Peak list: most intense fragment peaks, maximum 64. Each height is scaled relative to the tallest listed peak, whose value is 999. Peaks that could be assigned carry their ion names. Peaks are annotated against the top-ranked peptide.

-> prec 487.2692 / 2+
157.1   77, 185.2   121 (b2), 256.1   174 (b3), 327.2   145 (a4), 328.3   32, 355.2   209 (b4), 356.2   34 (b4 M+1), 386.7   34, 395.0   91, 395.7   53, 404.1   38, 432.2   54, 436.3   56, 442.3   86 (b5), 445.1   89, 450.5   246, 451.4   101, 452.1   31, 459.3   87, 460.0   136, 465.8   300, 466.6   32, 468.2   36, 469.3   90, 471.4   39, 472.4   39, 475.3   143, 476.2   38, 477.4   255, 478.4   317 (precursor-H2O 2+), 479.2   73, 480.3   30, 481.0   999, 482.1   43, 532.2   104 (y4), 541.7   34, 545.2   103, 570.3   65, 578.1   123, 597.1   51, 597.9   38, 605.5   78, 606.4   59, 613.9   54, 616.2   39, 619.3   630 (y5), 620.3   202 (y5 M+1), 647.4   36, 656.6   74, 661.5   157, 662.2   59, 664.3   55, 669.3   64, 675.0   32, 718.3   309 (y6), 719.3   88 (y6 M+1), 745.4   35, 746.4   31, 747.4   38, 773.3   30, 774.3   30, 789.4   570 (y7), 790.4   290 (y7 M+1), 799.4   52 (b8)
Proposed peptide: ALAVSDELR
Conf.: 0.99
PTMs: none | Calculated mass: 972.5240 Da | Precursor error: -0.2 ppm | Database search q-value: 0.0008 | Protein match: Alpha-N-acetylglucosaminidase (KP509_08G024500, A0A8T2U6N3) | Protein positions: 664-672 | Species: Ceratopteris richardii | Precursor neutral mass: 972.524 Da | Residues whose order the peaks leave open: A1-L2, D6-L8

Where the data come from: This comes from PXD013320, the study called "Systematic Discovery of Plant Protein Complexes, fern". Sample source (organism): Ceratopteris richardii. The sample: run type: fraction series; material: frond extract; extract: native extract, size exclusion chromatography. Cleaved with trypsin. Which instrument? Orbitrap Fusion. Expect fragment mass errors of up to 0.5 m/z.